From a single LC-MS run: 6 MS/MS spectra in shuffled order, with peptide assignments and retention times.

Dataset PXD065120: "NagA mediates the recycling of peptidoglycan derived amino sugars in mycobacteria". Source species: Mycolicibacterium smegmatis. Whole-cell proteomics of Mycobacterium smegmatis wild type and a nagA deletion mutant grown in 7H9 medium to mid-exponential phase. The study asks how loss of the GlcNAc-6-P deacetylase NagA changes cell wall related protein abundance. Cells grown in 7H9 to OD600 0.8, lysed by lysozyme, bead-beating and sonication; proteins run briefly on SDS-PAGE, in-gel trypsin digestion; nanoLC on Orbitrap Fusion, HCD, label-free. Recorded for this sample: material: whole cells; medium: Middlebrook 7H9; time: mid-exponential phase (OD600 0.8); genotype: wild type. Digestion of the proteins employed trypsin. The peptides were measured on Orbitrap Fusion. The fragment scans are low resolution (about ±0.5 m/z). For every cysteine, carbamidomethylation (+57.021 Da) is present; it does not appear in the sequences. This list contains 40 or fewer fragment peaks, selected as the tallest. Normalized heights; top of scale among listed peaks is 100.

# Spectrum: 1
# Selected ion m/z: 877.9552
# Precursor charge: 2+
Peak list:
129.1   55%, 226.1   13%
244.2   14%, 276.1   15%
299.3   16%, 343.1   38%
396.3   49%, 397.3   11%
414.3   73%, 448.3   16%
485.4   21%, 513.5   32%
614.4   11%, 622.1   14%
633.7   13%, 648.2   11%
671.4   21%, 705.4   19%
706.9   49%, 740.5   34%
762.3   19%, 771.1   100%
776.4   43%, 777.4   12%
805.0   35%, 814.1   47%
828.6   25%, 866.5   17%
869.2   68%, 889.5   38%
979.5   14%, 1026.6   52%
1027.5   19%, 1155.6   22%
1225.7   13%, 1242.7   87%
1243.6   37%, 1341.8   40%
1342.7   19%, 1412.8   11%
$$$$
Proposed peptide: VDKAVSEHLATRGDEK
Estimated confidence: very high
Ion assignments: y1-H2O at 129.1, y2 at 276.1, b3 at 343.1, b4-H2O at 396.3, b4 at 414.3, y4 at 448.3, a5 at 485.4, b5 at 513.5, y11++ at 622.1, y12++ at 671.4, y6 at 705.4, y13++ at 706.9, b14++ at 740.5, y14++ at 771.1, y7 at 776.4, y7 iso1 at 777.4, b15++ at 805.0, y15++ at 828.6, b8 at 866.5, p-H2O++ at 869.2, y8 at 889.5, b9 at 979.5, y9 at 1026.6, y9 iso1 at 1027.5, y10 at 1155.6, y11-NH3 at 1225.7, y11 at 1242.7, y11 iso1 at 1243.6, y12 at 1341.8, y12 iso1 at 1342.7, y13 at 1412.8
RT: 20.5 min

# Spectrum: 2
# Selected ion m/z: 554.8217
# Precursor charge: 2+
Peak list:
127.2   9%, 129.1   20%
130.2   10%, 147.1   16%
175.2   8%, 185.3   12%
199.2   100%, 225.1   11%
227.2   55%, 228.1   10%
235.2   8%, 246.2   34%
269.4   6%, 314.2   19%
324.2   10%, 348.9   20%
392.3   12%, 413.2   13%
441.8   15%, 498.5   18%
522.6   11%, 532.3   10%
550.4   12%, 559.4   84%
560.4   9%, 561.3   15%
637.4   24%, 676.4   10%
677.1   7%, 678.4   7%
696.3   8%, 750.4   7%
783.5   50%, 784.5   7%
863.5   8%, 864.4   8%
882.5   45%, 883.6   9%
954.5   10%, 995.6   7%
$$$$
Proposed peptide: LLVSHPSEVK
Estimated confidence: very high
Ion assignments: y1-H2O at 129.1, y1 at 147.1, a2 at 199.2, b2 at 227.2, y2 at 246.2, b6++ at 324.2, y6++ at 348.9, y7++ at 392.3, b4 at 413.2, y8++ at 441.8, y9++ at 498.5, b5 at 550.4, y5 at 559.4, y5 iso1 at 560.4, y6-H2O at 678.4, y6 at 696.3, y7 at 783.5, y7 iso1 at 784.5, b8 at 863.5, y8 at 882.5, y8 iso1 at 883.6, y9 at 995.6
RT: 25.5 min

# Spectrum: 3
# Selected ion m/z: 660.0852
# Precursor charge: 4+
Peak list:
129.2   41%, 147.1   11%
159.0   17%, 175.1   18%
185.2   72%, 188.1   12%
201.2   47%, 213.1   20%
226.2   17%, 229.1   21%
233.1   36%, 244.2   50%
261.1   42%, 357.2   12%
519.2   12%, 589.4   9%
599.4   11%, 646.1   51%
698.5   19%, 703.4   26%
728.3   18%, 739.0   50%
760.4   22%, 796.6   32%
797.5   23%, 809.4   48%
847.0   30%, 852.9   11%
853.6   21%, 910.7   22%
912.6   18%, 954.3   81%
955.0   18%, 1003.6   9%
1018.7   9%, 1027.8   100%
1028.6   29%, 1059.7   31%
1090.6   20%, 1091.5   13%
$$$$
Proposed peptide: VLGADKFSDLDADTAREMLTEIAR
Estimated confidence: very high
Ion assignments: y1 at 175.1, a2 at 185.2, b2 at 213.1, y5 at 589.4, y11++ or b18+++ at 646.1, y12++ or a7 at 703.4, y19+++ at 728.3, y13++ at 739.0, y14++ at 796.6, y22+++ at 809.4, y23+++ at 847.0, y15++ at 852.9, y16++ at 910.7, y17++ at 954.3, y18-H2O++ or a10 at 1018.7, y18++ at 1027.8
RT: 97.2 min

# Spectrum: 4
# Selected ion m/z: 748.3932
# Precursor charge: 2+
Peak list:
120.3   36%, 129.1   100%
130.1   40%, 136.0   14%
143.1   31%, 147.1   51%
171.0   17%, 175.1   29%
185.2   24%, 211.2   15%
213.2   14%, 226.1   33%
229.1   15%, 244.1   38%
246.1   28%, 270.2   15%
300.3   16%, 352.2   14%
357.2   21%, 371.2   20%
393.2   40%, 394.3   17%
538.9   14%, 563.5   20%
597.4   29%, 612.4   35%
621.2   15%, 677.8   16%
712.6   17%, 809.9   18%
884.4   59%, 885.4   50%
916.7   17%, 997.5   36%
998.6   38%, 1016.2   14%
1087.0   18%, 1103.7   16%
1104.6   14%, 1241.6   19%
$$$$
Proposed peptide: AALDKLGDDGFFVK
Estimated confidence: very high
Ion assignments: imm(F) at 120.3, y1-H2O at 129.1, b2 at 143.1, y1 at 147.1, y2-NH3 at 229.1, y2 at 246.1, b4 at 371.2, y3 at 393.2, y10++ at 563.5, y5 at 597.4, b6 at 612.4, y8 at 884.4, y9 at 997.5, b11 at 1103.7, b11 iso1 at 1104.6
RT: 66.2 min

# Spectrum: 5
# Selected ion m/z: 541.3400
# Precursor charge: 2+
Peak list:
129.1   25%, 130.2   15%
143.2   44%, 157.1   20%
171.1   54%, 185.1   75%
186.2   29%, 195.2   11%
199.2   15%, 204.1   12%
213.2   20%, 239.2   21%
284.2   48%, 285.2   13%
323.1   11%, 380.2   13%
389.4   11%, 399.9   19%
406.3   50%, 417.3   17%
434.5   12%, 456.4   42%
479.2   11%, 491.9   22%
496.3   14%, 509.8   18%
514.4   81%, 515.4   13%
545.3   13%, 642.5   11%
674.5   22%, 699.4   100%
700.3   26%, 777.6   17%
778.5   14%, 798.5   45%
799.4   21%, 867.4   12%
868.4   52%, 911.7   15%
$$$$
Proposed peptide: VALVGKPNVGK
Estimated confidence: very high
Ion assignments: y1-H2O at 129.1, a2 at 143.2, b2 at 171.1, y2 at 204.1, b3 at 284.2, y8++ at 399.9, y4 at 417.3, y9++ at 456.4, y10++ at 491.9, y5-H2O at 496.3, y5 at 514.4, y5 iso1 at 515.4, y6 at 642.5, y7 at 699.4, y7 iso1 at 700.3, y8 at 798.5, y8 iso1 at 799.4, y9 at 911.7
RT: 26.3 min

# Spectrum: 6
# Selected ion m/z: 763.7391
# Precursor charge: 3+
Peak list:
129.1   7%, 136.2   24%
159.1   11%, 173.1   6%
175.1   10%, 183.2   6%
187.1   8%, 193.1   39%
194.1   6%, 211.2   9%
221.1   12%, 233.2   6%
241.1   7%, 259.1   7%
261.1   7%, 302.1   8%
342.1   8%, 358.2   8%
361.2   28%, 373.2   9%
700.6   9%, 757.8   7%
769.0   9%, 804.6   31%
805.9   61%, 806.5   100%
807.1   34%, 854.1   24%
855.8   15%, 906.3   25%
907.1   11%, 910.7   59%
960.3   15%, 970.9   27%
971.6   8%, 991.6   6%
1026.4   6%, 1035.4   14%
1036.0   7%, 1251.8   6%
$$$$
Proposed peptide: GYEETVPLFVNALRPIEWR
Estimated confidence: very high
Ion assignments: imm(Y) at 136.2, imm(W) at 159.1, y1 at 175.1, a2 at 193.1, b2 at 221.1, y4++ at 302.1, y2 at 361.2, y5 at 700.6, y13++ at 806.5, y14++ at 855.8, y15++ at 906.3, y16++ at 970.9, y17++ at 1035.4
RT: 104.1 min